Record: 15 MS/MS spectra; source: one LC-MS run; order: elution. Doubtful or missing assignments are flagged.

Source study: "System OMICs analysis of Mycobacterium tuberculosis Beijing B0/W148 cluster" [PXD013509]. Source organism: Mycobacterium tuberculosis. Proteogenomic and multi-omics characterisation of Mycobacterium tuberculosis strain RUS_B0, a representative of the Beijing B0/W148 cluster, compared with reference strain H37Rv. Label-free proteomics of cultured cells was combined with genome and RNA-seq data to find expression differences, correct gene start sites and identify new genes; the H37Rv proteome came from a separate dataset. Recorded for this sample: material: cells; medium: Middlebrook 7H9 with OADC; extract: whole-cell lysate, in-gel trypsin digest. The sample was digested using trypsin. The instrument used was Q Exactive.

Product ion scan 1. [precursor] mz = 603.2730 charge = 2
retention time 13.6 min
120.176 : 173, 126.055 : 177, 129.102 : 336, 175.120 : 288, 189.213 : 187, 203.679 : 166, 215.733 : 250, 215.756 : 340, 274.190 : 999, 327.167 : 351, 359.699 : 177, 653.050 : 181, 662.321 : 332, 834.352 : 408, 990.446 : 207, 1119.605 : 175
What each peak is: {"175.12": "y1", "274.19": "y2", "662.32": "y6", "834.35": "y8", "990.45": "y10"}
ID: QSGVGDTGDDVR, strong, 90%
Cleavages seen: 5 of 11
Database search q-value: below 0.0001
Protein match: Universal stress protein Rv2028c (Rv2028c, P9WFD9)
Order not shown by the fragments: Q1-S2, G3-V4, G5-D6, T7-D10

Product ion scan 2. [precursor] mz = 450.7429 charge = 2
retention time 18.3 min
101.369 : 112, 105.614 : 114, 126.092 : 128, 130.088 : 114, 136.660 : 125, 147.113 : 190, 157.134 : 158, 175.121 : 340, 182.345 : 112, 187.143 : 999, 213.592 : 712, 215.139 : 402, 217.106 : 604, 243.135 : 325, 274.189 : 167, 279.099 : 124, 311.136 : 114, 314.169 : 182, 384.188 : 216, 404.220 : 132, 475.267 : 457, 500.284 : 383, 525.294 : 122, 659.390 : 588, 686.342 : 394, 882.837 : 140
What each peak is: {"175.12": "y1", "500.28": "y4", "686.34": "y6", "215.14": "b2", "384.19": "y3-17", "187.14": "a2"}
ID: TIADVPER, strong, 90%
Cleavages seen: 3 of 7
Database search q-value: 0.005
Protein match: DNA ligase A (ligA, P9WNV1)
Order not shown by the fragments: T1-I2, A3-D4, V5-E7

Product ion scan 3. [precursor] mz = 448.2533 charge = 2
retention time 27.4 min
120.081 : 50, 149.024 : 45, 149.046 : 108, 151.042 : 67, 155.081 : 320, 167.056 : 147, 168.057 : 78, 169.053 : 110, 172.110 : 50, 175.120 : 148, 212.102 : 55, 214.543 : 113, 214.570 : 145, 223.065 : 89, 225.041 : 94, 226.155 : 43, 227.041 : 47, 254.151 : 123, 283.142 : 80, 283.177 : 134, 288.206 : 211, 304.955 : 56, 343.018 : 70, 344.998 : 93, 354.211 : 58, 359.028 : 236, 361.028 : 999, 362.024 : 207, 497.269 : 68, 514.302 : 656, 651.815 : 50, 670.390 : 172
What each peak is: {"175.12": "y1", "288.21": "y2", "514.30": "y4", "670.39": "y6", "283.14": "b4", "497.27": "y4-17", "254.15": "PGV internal"}
ID: AGPGVPELR, very strong, 99%
Cleavages seen: 5 of 8
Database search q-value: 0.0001
Protein match: Orotidine 5'-phosphate decarboxylase (pyrF, P9WIU3)
Order not shown by the fragments: A1-P3, P6-E7

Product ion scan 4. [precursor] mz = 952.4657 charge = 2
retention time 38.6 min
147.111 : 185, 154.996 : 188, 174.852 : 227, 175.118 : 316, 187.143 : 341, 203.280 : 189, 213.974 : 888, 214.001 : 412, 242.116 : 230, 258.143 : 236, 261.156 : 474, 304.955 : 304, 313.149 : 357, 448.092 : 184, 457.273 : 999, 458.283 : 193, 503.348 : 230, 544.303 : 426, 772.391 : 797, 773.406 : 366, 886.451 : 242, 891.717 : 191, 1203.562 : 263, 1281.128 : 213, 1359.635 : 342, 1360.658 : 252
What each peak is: {"147.11": "y1", "261.16": "y2", "457.27": "y4", "544.30": "y5", "772.39": "y7", "886.45": "y8", "1203.56": "y11", "1359.64": "y13", "187.14": "a2", "258.14": "TGV internal"}
ID: ITGTATGVDMANPMSPVNK, strong, 90%
Cleavages seen: 8 of 18
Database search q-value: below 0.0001
Protein match: Lipoprotein LpqH (lpqH, P9WK61)
Order not shown by the fragments: I1-T6, G7-V8, D9-A11, P13-M14, P16-V17

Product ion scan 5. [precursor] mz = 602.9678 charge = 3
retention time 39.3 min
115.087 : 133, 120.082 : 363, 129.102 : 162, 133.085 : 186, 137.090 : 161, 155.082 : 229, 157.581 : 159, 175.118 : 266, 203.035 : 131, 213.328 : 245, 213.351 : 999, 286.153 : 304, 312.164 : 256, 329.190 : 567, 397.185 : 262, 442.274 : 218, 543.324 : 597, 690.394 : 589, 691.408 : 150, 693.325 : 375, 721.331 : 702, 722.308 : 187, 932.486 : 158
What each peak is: {"175.12": "y1", "329.19": "y3", "442.27": "y4", "543.32": "y5", "690.39": "y6", "932.49": "y9", "721.33": "b6", "312.16": "y3-17", "693.33": "a6", "155.08": "PG internal", "120.08": "imm F"}
ID: DRNYTAPGGGQFTLPGR, strong, 90%
Cleavages seen: 7 of 16
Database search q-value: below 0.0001
Protein match: Malate synthase G (glcB, P9WK17)
Order not shown by the fragments: D1-A6, P7-G8, G9-Q11, P15-G16

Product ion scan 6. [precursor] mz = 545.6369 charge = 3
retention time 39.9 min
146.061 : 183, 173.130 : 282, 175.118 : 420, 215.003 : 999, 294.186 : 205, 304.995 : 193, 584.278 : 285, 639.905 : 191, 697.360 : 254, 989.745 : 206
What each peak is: {"175.12": "y1", "584.28": "b6", "697.36": "b7"}
ID: SRPGEGIVTLEHIAR, weak, 60%

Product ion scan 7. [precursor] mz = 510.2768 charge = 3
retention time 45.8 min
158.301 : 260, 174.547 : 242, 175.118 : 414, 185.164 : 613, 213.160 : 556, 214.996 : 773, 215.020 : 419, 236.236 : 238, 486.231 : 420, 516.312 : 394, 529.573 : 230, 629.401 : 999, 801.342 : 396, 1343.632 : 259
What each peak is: {"175.12": "y1", "516.31": "y4", "629.40": "y5", "486.23": "b5", "801.34": "b8", "185.16": "VI-28 internal", "213.16": "VI internal"}
ID: KGDNAPM[+15.9949]AVIELVR, strong, 90%
Cleavages seen: 5 of 13
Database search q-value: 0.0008
Protein match: Large ribosomal subunit protein bL17 (rplQ, P9WHD3)
Order not shown by the fragments: K1-A5, P6-A8, E11-V13

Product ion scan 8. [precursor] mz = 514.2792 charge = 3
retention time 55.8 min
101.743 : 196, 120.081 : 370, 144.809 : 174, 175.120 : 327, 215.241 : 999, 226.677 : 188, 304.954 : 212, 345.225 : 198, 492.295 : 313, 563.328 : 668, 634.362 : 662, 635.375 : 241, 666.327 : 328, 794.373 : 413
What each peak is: {"175.12": "y1", "345.23": "y3", "492.30": "y4", "563.33": "y5", "634.36": "y6", "666.33": "b6", "794.37": "b7", "120.08": "imm F"}
ID: ERPPADQLAAFLGR, very strong, 99%
Cleavages seen: 7 of 13
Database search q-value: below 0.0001
Protein match: Uncharacterized protein Rv0738 (Rv0738, P9WKS3)
Order not shown by the fragments: E1-D6, L12-G13

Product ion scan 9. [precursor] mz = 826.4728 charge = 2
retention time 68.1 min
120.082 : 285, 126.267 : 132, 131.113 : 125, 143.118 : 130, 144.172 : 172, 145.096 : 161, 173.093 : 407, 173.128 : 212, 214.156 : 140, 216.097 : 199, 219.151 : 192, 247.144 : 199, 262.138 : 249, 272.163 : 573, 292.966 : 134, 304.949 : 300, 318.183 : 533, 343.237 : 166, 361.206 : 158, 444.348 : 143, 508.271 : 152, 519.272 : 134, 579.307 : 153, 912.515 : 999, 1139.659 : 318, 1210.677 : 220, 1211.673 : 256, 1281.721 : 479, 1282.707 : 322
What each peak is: {"912.52": "y8", "1139.66": "y10", "1210.68": "y11", "1281.72": "y12", "173.09": "b2", "272.16": "b3", "145.10": "a2", "1211.67": "y11 iso1"}
ID: TAVVAANLPELVEGLR, strong, 90%
Cleavages seen: 6 of 15
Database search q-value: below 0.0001
Order not shown by the fragments: T1-A2, N7-L8, P9-R16

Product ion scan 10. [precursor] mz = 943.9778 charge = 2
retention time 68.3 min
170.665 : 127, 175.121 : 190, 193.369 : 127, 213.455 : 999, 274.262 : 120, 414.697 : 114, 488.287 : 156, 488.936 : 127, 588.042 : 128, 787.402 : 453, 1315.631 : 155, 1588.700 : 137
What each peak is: {"175.12": "y1", "488.29": "y4", "787.40": "y7", "1315.63": "y12"}
ID: LTLPFNEDAVPSDAELR, strong, 90%
Cleavages seen: 4 of 16
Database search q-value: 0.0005
Protein match: Bacterial proteasome activator (bpa, P9WKX3)
Order not shown by the fragments: L1-F5, N6-V10, P11-D13, A14-L16

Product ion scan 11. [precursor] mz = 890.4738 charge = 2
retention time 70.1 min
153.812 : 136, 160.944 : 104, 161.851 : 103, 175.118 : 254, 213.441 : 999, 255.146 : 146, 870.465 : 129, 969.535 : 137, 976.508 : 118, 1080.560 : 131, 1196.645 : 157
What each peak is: {"175.12": "y1", "870.47": "y8", "969.54": "y9", "1196.65": "y11", "255.15": "y2-17"}
ID: FADHLNIVAAVDELPR, strong, 90%
Cleavages seen: 4 of 15
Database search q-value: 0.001
Order not shown by the fragments: F1-L5, N6-I7, A9-P15

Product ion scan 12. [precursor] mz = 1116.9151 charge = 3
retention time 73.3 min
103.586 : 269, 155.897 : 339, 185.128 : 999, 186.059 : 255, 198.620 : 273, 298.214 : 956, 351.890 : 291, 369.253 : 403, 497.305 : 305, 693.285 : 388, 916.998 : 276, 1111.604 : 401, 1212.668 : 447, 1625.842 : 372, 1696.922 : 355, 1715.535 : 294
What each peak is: {"1111.60": "y10", "1212.67": "y11", "1625.84": "y15", "185.13": "b2", "298.21": "b3", "369.25": "b4", "497.31": "b5"}
ID: ALLAQQEQGTADVEVVAANDITDNSTLAHLLK, weak, 60%

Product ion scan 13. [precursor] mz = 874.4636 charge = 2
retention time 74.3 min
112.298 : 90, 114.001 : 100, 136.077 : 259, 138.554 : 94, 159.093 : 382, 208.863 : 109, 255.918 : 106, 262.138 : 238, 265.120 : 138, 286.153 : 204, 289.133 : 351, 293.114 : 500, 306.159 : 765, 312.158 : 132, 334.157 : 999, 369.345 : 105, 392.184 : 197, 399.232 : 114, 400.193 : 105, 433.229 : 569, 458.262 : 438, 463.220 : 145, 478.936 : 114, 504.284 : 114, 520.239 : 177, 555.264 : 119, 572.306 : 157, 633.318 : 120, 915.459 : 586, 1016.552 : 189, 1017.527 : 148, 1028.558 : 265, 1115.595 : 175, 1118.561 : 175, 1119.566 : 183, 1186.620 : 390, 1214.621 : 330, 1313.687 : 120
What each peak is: {"504.28": "y4", "1016.55": "y9", "1115.60": "y10", "1186.62": "y11", "293.11": "b2", "392.18": "b3", "463.22": "b4", "633.32": "b6", "399.23": "y3-18", "1313.69": "b13-18", "265.12": "a2", "136.08": "imm Y"}
ID: YEVAVAVEQAALSELR, strong, 90%
Cleavages seen: 7 of 15
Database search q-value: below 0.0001
Protein match: Putative citrate synthase 2 (citA, P9WPD3)
Order not shown by the fragments: Y1-E2, E8-L12, S13-R16
Probably co-isolated: WFVVWLGTANNPVDK, charge 2, m/z 873.45; its peaks: y2 262.14, b2 334.16, y4 458.26, y5 572.31, y9 915.46, y11 1214.62

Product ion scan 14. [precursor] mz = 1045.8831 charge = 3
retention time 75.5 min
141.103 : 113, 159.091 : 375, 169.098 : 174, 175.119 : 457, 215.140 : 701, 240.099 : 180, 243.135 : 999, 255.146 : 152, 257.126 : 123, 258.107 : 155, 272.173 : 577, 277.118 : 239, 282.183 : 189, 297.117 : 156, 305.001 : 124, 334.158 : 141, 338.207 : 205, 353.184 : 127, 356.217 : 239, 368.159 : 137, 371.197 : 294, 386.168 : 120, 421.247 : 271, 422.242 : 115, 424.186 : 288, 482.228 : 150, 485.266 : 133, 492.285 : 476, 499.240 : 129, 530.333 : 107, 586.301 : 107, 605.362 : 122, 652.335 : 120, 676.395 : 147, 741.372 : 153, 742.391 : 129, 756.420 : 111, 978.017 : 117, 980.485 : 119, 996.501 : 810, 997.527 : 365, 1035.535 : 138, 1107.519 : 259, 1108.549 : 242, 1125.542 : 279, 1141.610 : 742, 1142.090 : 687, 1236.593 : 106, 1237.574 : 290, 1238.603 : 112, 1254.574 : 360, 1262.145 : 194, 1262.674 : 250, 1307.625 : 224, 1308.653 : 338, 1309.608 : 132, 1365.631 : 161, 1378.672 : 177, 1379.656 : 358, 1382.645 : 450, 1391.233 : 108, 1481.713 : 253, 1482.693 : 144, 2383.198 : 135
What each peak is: {"175.12": "y1", "530.33": "y4", "756.42": "y6", "1035.54": "y17^2+", "1141.61": "y19^2+", "1262.15": "y22^2+", "243.14": "b2", "356.22": "b3", "485.27": "b4", "741.37": "b7", "338.21": "b3-18", "652.34": "b6-18", "215.14": "a2", "257.13": "QGA internal", "282.18": "AIP internal", "386.17": "EQGA internal"}
ID: EIIEQGAIPDDVTIQVLTQC[+57.0215]RPELIER, strong, 90%
Cleavages seen: 10 of 26
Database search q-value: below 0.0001
Protein match: 2-isopropylmalate synthase (leuA, P9WQB3)
Order not shown by the fragments: E1-I2, G6-A7, P9-D10, D11-R21, P22-E23, L24-E26

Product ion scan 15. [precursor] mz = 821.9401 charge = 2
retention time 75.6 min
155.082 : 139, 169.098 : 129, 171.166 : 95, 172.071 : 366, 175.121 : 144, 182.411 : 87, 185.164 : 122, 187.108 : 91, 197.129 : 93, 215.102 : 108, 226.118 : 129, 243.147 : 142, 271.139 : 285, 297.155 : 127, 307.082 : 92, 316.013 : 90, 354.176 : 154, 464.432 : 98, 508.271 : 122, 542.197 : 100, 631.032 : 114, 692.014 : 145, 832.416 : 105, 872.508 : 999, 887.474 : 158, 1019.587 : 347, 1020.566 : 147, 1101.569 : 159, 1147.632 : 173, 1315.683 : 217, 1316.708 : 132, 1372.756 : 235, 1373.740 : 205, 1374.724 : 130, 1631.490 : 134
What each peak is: {"175.12": "y1", "872.51": "y8", "1019.59": "y9", "1147.63": "y10", "1372.76": "y13", "172.07": "b2", "271.14": "b3", "243.15": "a3", "155.08": "GP internal", "169.10": "PA internal", "226.12": "GPA internal", "297.16": "PAQ internal"}
ID: NGVGPAQFPAMLTALR, strong, 90%
Cleavages seen: 6 of 15
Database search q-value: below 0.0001
Protein match: Alanine racemase (alr, P9WQA9)
Order not shown by the fragments: N1-G2, G4-A6, P9-L15